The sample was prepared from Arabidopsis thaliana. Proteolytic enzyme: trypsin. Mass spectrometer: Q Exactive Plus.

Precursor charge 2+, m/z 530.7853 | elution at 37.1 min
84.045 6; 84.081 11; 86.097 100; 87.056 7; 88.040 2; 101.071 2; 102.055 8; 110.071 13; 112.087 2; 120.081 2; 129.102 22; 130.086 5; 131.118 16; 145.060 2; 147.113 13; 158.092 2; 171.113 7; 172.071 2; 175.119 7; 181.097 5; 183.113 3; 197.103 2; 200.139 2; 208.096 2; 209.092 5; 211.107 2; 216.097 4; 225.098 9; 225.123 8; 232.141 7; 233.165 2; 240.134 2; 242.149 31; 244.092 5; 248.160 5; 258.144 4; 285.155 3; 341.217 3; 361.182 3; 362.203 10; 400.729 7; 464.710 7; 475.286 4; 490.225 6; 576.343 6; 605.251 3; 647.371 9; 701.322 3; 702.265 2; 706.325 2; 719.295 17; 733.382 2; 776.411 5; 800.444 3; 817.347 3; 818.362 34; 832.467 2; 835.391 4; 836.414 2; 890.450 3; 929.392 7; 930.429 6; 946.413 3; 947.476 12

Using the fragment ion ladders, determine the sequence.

Charge 2+ and m/z 530.7853 put the neutral mass of the precursor at 1059.556 Da.

y ions in order from the C-terminus, measured from water plus a proton (19.018):
y1 147.113: +128.095 = K
y3 362.203: +215.090 = a gap that fits N + T, or Q + S (order open)
y4 475.286: +113.083 = L/I
y6 647.371: +172.085 = a gap that fits A + T (order open)
y7 776.411: +129.040 = E
y8 890.450: +114.039 = N
y9 947.476: +57.026 = G
End of the y ladder to MH+: 113.09 = L/I

We read the b series from the N-terminus, starting from a proton (1.007):
b2 171.113: +170.106 = a gap that fits A + V, or G + L/I (order open)
b3 285.155: +114.042 = N

These steps get as far as LGNE[gap 172.085]L[gap 215.090]K, leaving the gaps open. Mass does not tell L from I, so L stands for either.

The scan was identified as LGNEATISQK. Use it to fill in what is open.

172.085 = AT (calculated 172.085)
215.090 = SQ (calculated 215.091)
Its calculated mass is 1059.556 Da, and the precursor gives 1059.556.

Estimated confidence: 99%
Annotated peaks: 86.097 = immonium L/I, 129.102 = y1-18, 147.113 = y1, 947.476 = y9, 84.081 = immonium K-17, 362.203 = y3, 647.371 = y6, 102.055 = immonium E, 87.056 = immonium N, 171.113 = b2, 84.045 = immonium E-18, 776.411 = y7, 130.086 = y1-17, 258.144 = y2-17, 475.286 = y4, 285.155 = b3, 890.450 = y8, 101.071 = immonium Q
Looks chimeric with: IQVNDEEGR [z=2] - 175.119 = y1, 232.141 = y2, 242.149 = b2, 341.217 = b3, 361.182 = y3, 490.225 = y4, 605.251 = y5, 719.295 = y6, 818.362 = y7